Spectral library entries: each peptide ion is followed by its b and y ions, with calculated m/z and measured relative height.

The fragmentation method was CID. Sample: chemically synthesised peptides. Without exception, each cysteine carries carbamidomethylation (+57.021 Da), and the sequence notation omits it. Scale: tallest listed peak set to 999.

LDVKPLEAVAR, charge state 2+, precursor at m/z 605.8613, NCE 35
```
'175.1190','4' [y1]
'229.1183','23' [b2]
'246.1561','3' [y2]
'273.1557','1' [y5²⁺]
'277.1708','1' [b5²⁺]
'328.1867','31' [b3]
'345.2245','7' [y3]
'378.2242','58' [y7²⁺]
'398.2342','1' [b7²⁺]
'416.2616','34' [y4]
'433.7527','34' [b8²⁺]
'442.2716','134' [y8²⁺]
'456.2816','20' [b4]
'483.2870','5' [b9²⁺]
'491.8058','609' [y9²⁺]
'545.3042','22' [y5]
'549.3193','43' [y10²⁺]
'553.3344','5' [b5]
'658.3882','11' [y6]
'666.4185','6' [b6]
'755.4410','999' [y7]
'795.4611','24' [b7]
'866.4982','5' [b8]
'883.5359','41' [y8]
'965.5666','12' [b9]
'982.6044','14' [y9]
'1036.6038','9' [b10]
'1097.6313','1' [y10]
```

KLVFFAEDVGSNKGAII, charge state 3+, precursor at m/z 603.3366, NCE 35
```
'242.1863','3' [b2]
'245.1860','41' [y2]
'251.1734','1' [y5²⁺]
'308.1949','1' [y6²⁺]
'316.2231','2' [y3]
'318.1994','1' [b5²⁺]
'341.2547','8' [b3]
'351.7109','3' [y7²⁺]
'373.2445','4' [y4]
'380.2216','10' [y8²⁺]
'418.2393','4' [b7²⁺]
'429.7558','7' [y9²⁺]
'475.7527','18' [b8²⁺]
'487.2693','5' [y10²⁺]
'488.3231','11' [b4]
'501.3395','5' [y5]
'525.2869','82' [b9²⁺]
'551.7906','5' [y11²⁺]
'553.7977','30' [b10²⁺]
'587.3091','5' [y12²⁺]
'597.3137','2' [b11²⁺]
'615.3824','13' [y6]
'635.3915','6' [b5]
'654.3351','4' [b12²⁺]
'702.4145','27' [y7]
'706.4286','7' [b6]
'718.3826','28' [b13²⁺]
'734.3776','5' [y14²⁺]
'746.8934','23' [b14²⁺]
'759.4359','110' [y8]
'782.4119','710' [b15²⁺]
'835.4713','8' [b7]
'838.9540','999' [b16²⁺]
'858.5043','3' [y9]
'950.4982','44' [b8]
'973.5313','2' [y10]
'1049.5667','20' [b9]
'1102.5739','1' [y11]
'1106.5880','2' [b10]
'1193.6201','1' [b11]
'1307.6631','1' [b12]
'1435.7579','1' [b13]
```

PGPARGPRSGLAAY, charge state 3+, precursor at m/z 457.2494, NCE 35
```
'155.0815','5' [b2]
'182.0812','85' [y1]
'240.1399','3' [b5²⁺]
'252.1343','1' [b3]
'253.1183','25' [y2]
'317.1770','1' [b7²⁺]
'323.1714','1' [b4]
'324.1554','1' [y3]
'369.2007','2' [y7²⁺]
'395.2275','3' [b8²⁺]
'417.7271','1' [y8²⁺]
'437.2395','8' [y4]
'438.7436','5' [b9²⁺]
'446.2378','4' [y9²⁺]
'467.2543','1' [b10²⁺]
'479.2725','1' [b5]
'494.2609','5' [y5]
'523.7963','22' [b11²⁺]
'524.2883','14' [y10²⁺]
'536.2939','3' [b6]
'559.3149','144' [b12²⁺]
'559.8069','121' [y11²⁺]
'581.2930','27' [y6]
'594.8334','999' [b13²⁺]
'608.3333','40' [y12²⁺]
'633.3467','1' [b7]
'636.8440','61' [y13²⁺]
'737.3940','1' [y7]
'789.4478','1' [b8]
'834.4468','1' [y8]
'891.4683','1' [y9]
'933.5013','1' [b10]
```

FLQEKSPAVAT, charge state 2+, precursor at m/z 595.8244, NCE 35
```
'191.1026','78' [y2]
'261.1598','40' [b2]
'290.1711','10' [y3]
'337.1976','3' [y7²⁺]
'361.2082','5' [y4]
'389.2183','59' [b3]
'401.7189','1' [y8²⁺]
'451.2425','11' [b8²⁺]
'458.2609','91' [y5]
'465.7482','201' [y9²⁺]
'500.7767','384' [b9²⁺]
'518.2609','94' [b4]
'522.2902','152' [y10²⁺]
'536.2953','999' [b10²⁺]
'545.2930','81' [y6]
'646.3559','72' [b5]
'673.3879','68' [y7]
'733.3879','78' [b6]
'802.4305','103' [y8]
'830.4407','10' [b7]
'901.4778','85' [b8]
'930.4891','99' [y9]
'1000.5462','516' [b9]
'1043.5731','1' [y10]
'1071.5834','32' [b10]
```

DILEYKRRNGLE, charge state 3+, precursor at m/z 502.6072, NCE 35
```
'148.0604','41' [y1]
'229.1183','307' [b2]
'261.1445','8' [y2]
'318.1660','3' [y3]
'342.2024','51' [b3]
'372.7092','32' [y6²⁺]
'381.7053','5' [b6²⁺]
'432.2089','8' [y4]
'436.7567','62' [y7²⁺]
'459.7558','48' [b7²⁺]
'471.2449','31' [b4]
'518.2883','11' [y8²⁺]
'537.8063','8' [b8²⁺]
'582.8096','999' [y9²⁺]
'588.3100','19' [y5]
'594.8278','16' [b9²⁺]
'623.3386','22' [b10²⁺]
'634.3083','7' [b5]
'679.8806','213' [b11²⁺]
'695.8937','17' [y11²⁺]
'744.4111','12' [y6]
'762.4033','12' [b6]
'872.5061','1' [y7]
'918.5043','1' [b7]
'1035.5695','1' [y8]
'1164.6119','1' [y9]
```

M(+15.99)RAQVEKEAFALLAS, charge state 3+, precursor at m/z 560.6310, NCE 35
```
'177.0870','43' [y2]
'188.0941','1' [b3²⁺]
'252.1234','1' [b4²⁺]
'290.1711','53' [y3]
'301.6576','3' [b5²⁺]
'304.1438','8' [b2]
'366.1789','6' [b6²⁺]
'375.1809','10' [b3]
'403.2551','39' [y4]
'430.2263','20' [b7²⁺]
'474.2922','42' [y5]
'475.2713','43' [y9²⁺]
'494.7477','63' [b8²⁺]
'530.2662','97' [b9²⁺]
'539.7926','31' [y10²⁺]
'589.3268','5' [y11²⁺]
'602.3079','50' [b5]
'603.8004','107' [b10²⁺]
'621.3607','25' [y6]
'639.3190','199' [b11²⁺]
'653.3561','3' [y12²⁺]
'692.3978','7' [y7]
'695.8610','999' [b12²⁺]
'731.3505','107' [b6]
'766.9252','4' [y14²⁺]
'787.9216','439' [b14²⁺]
'821.4404','3' [y8]
'859.4454','32' [b7]
'949.5353','27' [y9]
'988.4880','21' [b8]
'1059.5251','2' [b9]
'1078.5779','1' [y10]
'1206.5936','1' [b10]
'1390.7147','1' [b12]
```

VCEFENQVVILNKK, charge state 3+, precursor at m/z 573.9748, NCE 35
```
'251.6710','1' [y4²⁺]
'260.1064','81' [b2]
'275.2078','2' [y2]
'308.2130','2' [y5²⁺]
'357.7473','11' [y6²⁺]
'389.1489','36' [b3]
'389.2507','36' [y3]
'407.2815','7' [y7²⁺]
'471.3108','3' [y8²⁺]
'502.3347','18' [y4]
'528.3322','26' [y9²⁺]
'536.2173','9' [b4]
'592.8535','42' [y10²⁺]
'615.4188','32' [y5]
'665.2599','9' [b5]
'666.3877','210' [y11²⁺]
'714.4872','68' [y6]
'730.9090','999' [y12²⁺]
'779.3029','4' [b6]
'787.4058','4' [b13²⁺]
'810.9243','326' [y13²⁺]
'813.5557','17' [y7]
'907.3615','26' [b7]
'941.6143','3' [y8]
'1006.4299','9' [b8]
'1055.6571','2' [y9]
'1105.4983','5' [b9]
'1184.6997','1' [y10]
'1218.5823','1' [b10]
'1331.6664','1' [b11]
'1331.7682','1' [y11]
```